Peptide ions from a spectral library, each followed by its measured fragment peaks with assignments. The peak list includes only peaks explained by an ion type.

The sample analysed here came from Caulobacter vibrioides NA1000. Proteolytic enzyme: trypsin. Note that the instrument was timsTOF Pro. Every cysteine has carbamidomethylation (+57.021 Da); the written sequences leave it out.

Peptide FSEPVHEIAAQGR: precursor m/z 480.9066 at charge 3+
431.23[17] "y4";
463.22[13] "internal-EPVH";
502.27[54] "y5";
539.29[78] "y10^2";
615.36[59] "y6";
647.33[37] "y12^2";
744.40[56] "y7";
826.36[13] "b7";
881.45[100] "y8";
1188.62[17] "y11-H2O"
Estimated probability: 90%